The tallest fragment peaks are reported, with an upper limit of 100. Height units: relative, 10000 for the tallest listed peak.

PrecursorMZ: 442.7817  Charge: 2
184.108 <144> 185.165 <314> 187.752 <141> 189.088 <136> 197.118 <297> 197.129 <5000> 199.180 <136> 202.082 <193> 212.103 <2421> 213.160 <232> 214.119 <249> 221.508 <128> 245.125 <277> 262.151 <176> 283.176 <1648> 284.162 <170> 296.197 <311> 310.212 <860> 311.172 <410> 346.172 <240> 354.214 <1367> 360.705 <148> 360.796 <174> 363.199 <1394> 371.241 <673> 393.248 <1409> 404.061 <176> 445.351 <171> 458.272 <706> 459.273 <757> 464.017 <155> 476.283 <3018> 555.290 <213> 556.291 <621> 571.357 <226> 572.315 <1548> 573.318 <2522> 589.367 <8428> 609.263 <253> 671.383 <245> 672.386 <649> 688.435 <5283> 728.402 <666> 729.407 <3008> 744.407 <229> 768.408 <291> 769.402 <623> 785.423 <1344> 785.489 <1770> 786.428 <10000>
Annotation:
262.151,y2 +SR
363.199,y3 +T
476.283,y4 +L
589.367,y5 +I
688.435,y6 +V
785.489,y7 +P
393.248,y7^2+
197.129,b2 +VP
296.197,b3 +V
245.125,y2-NH3
346.172,y3-NH3
458.272,y4-H2O
571.357,y5-H2O
185.165,VI-CO internal
189.088,TS internal
213.160,VI internal
310.212,PVI internal
Best hit: VPVILTSR [99%]
Modifications: none
Chemical formula: C40H73N11O11
Monoisotopic mass: 883.5491 Da
Intensity explained: 48%
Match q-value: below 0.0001
Protein: Phosphate acetyl/butyryltransferase family protein (CT1085, Q8KDG5)
Taxon: Chlorobaculum tepidum

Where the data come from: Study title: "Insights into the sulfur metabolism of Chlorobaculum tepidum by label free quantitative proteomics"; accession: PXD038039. Sample source (organism): Chlorobaculum tepidum TLS. Sample conditions: material: whole cell lysate; time: 40 hours post incubation. Proteins were subjected to digestion with trypsin. Fragmentation = HCD.